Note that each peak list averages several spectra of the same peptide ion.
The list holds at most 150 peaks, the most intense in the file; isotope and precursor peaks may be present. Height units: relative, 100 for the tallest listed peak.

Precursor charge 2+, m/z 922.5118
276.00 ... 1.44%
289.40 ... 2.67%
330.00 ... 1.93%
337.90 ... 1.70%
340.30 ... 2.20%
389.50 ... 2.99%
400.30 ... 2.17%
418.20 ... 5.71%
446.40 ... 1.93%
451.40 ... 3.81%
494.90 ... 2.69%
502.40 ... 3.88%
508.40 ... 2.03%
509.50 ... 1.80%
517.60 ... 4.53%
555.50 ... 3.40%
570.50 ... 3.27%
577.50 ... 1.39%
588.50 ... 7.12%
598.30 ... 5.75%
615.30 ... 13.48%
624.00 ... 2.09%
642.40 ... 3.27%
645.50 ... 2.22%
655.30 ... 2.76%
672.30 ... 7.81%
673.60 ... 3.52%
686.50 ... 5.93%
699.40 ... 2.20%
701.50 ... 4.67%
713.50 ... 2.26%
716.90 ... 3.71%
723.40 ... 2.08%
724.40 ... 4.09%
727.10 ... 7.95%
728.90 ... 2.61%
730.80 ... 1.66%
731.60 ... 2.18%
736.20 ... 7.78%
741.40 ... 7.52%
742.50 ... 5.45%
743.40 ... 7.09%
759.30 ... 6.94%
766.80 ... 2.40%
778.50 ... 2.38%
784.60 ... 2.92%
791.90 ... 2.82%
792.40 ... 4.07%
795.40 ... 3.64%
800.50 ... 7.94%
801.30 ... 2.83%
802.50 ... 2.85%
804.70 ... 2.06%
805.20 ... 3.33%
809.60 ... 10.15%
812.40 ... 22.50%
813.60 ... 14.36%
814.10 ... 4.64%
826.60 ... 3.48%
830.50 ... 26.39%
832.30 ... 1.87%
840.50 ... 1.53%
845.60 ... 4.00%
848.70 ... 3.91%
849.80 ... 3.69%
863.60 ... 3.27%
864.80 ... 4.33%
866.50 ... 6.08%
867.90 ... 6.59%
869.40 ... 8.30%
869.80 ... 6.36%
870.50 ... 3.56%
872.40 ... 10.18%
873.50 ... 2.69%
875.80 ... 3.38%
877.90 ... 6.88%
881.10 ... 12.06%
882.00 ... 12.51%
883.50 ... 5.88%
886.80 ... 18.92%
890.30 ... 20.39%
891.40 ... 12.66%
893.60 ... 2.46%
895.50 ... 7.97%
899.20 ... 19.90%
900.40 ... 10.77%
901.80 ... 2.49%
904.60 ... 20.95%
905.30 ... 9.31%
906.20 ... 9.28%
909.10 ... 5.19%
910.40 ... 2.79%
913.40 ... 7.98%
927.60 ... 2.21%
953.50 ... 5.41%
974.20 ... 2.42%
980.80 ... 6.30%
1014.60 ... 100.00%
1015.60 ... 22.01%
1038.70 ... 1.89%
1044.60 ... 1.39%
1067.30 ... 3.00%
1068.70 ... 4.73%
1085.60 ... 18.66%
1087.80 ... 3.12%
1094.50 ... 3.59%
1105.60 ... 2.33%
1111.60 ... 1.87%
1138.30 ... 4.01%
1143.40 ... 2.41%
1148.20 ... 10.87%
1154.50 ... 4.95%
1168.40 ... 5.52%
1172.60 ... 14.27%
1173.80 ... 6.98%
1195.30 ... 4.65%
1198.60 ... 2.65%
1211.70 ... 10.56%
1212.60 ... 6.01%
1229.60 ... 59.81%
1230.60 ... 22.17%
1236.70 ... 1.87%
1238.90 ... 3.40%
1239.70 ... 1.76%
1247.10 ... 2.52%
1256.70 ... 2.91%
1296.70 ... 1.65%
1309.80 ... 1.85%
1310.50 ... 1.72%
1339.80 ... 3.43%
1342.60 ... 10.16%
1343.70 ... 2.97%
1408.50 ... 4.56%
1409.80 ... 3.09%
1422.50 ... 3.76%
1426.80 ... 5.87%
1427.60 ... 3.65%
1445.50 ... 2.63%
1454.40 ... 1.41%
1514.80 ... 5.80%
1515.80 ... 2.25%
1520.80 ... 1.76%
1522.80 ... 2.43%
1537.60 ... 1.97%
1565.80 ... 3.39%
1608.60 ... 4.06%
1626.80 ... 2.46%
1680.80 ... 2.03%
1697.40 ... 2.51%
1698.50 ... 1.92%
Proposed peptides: {"LIFQLGSASPELAVEAAK": 0.99}
Mods: none; Elemental formula: C84H138N20O26; Share of listed intensity explained: 40%; Bonds covered: 11 of 17; From protein: tRNA-dihydrouridine(20) synthase [NAD(P)+] (dus2, O74731); Protein's organism: Schizosaccharomyces pombe; Stretches of unproven order: F3-Q4, P10-E11, A13-V14, E15-A16, A17-K18
Identified fragments: 418.20 = y4, 701.50 = y7, 927.60 = y9, 1014.60 = y10, 1085.60 = y11, 1172.60 = y12, 1229.60 = y13, 1342.60 = y14, 809.60 = y16(2+), 502.40 = b4, 1256.70 = b12, 1426.80 = b14, 1626.80 = b16, 400.30 = y4-H2O, 1211.70 = y13-H2O, 598.30 = b5-NH3, 655.30 = b6-NH3, 741.40 = b7-H2O, 1409.80 = b14-NH3, 1680.80 = b17-NH3, 802.50 = a8, 615.30 = y13(2+) or b5, 812.40 = b8-H2O or y8-H2O, 830.50 = y8 or b8, 1015.60 = y10 13C, 1230.60 = y13 13C, 1343.70 = y14 13C

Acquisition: Source species: Schizosaccharomyces pombe. These are CID spectra. Fragments were measured at unit resolution, so match them within 0.5 m/z.